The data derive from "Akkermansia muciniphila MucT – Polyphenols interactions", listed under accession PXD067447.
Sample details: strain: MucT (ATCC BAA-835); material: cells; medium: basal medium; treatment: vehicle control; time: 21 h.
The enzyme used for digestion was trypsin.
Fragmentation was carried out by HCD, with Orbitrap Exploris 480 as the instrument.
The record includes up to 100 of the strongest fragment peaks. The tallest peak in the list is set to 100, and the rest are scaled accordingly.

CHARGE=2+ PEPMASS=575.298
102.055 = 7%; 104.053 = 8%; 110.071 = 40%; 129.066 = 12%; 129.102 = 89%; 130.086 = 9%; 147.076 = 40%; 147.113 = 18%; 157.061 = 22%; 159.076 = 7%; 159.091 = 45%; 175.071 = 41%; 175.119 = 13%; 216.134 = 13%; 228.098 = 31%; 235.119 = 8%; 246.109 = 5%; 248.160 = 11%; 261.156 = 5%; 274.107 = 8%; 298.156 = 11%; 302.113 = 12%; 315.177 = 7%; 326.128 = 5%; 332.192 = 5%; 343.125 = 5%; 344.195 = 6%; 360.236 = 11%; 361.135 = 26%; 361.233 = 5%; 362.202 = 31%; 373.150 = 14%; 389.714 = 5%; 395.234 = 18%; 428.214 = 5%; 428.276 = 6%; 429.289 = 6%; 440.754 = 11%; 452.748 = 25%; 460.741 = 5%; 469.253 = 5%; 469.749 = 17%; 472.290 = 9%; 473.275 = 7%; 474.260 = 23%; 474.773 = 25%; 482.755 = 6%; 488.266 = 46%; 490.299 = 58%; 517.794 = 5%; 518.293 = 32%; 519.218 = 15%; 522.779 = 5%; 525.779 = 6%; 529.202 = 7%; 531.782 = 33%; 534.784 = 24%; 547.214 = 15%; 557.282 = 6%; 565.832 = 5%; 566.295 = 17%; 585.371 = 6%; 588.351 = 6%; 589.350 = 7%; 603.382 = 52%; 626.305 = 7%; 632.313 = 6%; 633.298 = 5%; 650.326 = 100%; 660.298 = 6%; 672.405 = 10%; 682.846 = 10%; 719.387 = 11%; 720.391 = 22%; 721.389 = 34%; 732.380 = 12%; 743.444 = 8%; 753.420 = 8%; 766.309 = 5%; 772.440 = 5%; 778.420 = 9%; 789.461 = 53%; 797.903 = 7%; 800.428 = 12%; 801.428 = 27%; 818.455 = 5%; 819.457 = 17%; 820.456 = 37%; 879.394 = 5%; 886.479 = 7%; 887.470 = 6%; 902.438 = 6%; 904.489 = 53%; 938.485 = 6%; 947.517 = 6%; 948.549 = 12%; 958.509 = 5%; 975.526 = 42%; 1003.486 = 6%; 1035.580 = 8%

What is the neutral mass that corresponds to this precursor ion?
That works out to 1148.581 Da: (m/z − 1.00728) × 2.

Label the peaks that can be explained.
| m/z | ion |
|---|---|
| 129.102 | y1-H2O+ |
| 130.086 | y1-NH3+ |
| 147.076 | a2+ |
| 147.113 | y1+ |
| 157.061 | b2-H2O+ |
| 159.076 | SA internal |
| 159.091 | imm(W) |
| 175.071 | b2+ |
| 228.098 | b3-H2O+ |
| 246.109 | b3+ |
| 248.160 | y2+ |
| 302.113 | DW internal |
| 343.125 | b4-H2O+ |
| 344.195 | y3-H2O+ |
| 361.135 | b4+ |
| 362.202 | y3+ |
| 373.150 | ADW internal |
| 395.234 | y6++ |
| 452.748 | y7++ |
| 472.290 | y4-H2O+ |
| 473.275 | y4-NH3+ |
| 488.266 | y8++ |
| 490.299 | y4+ |
| 519.218 | a5+ |
| 522.779 | y9-H2O++ |
| 529.202 | b5-H2O+ |
| 531.782 | y9++ |
| 547.214 | b5+ |
| 566.295 | precursor-H2O++ |
| 585.371 | y5-H2O+ |
| 603.382 | y5+ |
| 660.298 | b6+ |
| 772.440 | y6-NH3+ |
| 789.461 | y6+ |
| 886.479 | y7-H2O+ |
| 887.470 | y7-NH3+ |
| 902.438 | b8+ |
| 904.489 | y7+ |
| 975.526 | y8+ |
| 1003.486 | b9+ |

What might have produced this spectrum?
SSADWIKNTK
How sure: 99%
Could also be: none

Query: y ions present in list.
y1, y2, y3, y4, y5, y6, y7, y8 and y9.